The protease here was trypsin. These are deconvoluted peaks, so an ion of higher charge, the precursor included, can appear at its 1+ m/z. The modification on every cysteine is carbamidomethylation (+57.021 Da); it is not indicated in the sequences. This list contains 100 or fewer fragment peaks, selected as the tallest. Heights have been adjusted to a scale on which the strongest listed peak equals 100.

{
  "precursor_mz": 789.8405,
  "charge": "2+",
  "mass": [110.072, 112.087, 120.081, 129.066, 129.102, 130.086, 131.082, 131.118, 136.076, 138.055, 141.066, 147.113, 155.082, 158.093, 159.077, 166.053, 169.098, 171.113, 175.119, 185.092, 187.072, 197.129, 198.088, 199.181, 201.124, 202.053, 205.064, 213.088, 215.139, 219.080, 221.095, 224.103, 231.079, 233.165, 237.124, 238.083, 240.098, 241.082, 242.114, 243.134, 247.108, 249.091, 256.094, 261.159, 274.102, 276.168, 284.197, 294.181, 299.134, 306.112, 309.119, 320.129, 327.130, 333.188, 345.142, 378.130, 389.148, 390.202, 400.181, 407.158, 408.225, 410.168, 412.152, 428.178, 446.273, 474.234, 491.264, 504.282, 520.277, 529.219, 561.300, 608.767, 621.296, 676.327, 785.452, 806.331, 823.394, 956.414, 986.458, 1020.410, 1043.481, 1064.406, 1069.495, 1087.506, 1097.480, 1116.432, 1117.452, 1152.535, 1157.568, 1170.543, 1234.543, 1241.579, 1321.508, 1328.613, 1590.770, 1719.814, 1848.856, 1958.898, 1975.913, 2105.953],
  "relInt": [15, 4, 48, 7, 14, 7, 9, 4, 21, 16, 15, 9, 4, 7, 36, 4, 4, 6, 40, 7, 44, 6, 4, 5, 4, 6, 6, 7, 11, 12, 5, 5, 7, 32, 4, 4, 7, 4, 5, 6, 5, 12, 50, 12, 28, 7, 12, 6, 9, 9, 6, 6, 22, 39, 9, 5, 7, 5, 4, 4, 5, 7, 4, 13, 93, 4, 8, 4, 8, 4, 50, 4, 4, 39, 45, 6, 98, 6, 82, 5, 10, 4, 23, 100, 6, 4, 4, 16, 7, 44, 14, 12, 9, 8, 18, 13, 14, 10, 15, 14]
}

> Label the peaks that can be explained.
175.119: y1+, 276.168: y2+, 333.188: y3+, 446.273: y4+, 561.300: y5+, 676.327: y6+, 823.394: y7+, 986.458: y8+, 1087.506: y9+, 1234.543: y10+, 187.072: b2+, 274.102: b3+, 345.142: b4+, 158.093: y1-NH3+, 1069.495: y9-H2O+, 1170.543: y10-CH4SO+, 608.767: y10-H2O++, 1241.579: y11-CH4SO+, 1328.613: y12-CH4SO+, 256.094: b3-H2O+, 327.130: b4-H2O+, 428.178: b5-CH4SO+, 159.077: a2+, 171.113: IG internal, 219.080: AM[Oxidation] internal, 221.095: M[Oxidation]T-CO internal, 231.079: M[Oxidation]T-H2O internal, 249.091: M[Oxidation]T internal, 306.112: SAM[Oxidation] internal, 320.129: AM[Oxidation]T internal, 378.130: FDD internal, 407.158: SAM[Oxidation]T internal, 412.152: M[Oxidation]TY internal, 112.087: imm(R-NH3), 120.081: imm(F), 136.076: imm(Y)

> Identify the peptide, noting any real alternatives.
GESAM[Oxidation]TYFDDIGTR (confidence 99%)

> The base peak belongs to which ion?
The ion at m/z 1087.506 is y9+, corresponding to the last 9 residues (TYFDDIGTR), charge 1+.

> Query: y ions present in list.
y1, y2, y3, y4, y5, y6, y7, y8, y9 and y10.

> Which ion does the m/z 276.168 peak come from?
You are looking at y2+ at m/z 276.168, which corresponds to the last 2 residues (TR), charge 1+.

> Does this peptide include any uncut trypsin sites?
No site was missed.